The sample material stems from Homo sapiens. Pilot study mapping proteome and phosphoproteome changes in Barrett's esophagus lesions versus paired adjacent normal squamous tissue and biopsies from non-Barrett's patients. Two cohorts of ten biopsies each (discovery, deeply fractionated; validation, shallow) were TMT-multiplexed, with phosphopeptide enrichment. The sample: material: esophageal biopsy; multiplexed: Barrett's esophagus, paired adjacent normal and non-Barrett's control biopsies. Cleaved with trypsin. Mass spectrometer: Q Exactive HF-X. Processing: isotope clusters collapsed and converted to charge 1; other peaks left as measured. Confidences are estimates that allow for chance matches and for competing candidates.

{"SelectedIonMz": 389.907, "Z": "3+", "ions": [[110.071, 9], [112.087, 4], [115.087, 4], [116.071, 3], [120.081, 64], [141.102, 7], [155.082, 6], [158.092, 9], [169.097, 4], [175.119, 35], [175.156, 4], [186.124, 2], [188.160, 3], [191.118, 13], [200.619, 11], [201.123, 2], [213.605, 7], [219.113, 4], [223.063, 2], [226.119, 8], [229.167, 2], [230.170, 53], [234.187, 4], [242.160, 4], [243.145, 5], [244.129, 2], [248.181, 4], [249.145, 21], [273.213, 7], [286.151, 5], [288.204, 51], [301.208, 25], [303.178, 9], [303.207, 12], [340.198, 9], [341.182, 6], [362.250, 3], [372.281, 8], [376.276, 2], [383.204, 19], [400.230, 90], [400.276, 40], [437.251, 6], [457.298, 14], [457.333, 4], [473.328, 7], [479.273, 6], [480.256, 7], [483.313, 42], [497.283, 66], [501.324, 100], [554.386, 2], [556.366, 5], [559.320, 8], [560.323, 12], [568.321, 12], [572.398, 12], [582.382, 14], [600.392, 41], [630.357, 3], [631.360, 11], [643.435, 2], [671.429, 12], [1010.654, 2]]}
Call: [+229.1629]-AVTVAPPGAR (0.99)
Mods: a TMT 6/10/11-plex tag on the N-terminus
Protein: Heterogeneous nuclear ribonucleoprotein U (HNRNPU, Q00839)
Location: 195-204
Observed mass: 1166.699 Da
Peptide ends: one end was not made by the enzyme
Matched peaks: [(112.087, "R-NH3 immonium"), (141.102, "int. AP-CO"), (155.082, "int. PG"), (158.092, "y1-NH3"), (169.097, "int. AP"), (175.119, "y1"), (200.619, "y4++"), (201.123, "int. VT"), (226.119, "int. PGA"), (230.170, "whole tag"), (249.145, "y5++"), (273.213, "a1"), (286.151, "y3-NH3"), (301.208, "b1"), (303.178, "y3"), (372.281, "a2"), (383.204, "y4-NH3"), (400.230, "y4"), (400.276, "b2"), (473.328, "a3"), (480.256, "y5-NH3"), (483.313, "b3-H2O"), (497.283, "y5"), (501.324, "b3"), (568.321, "y6"), (572.398, "a4"), (582.382, "b4-H2O"), (600.392, "b4"), (643.435, "a5"), (671.429, "b5")]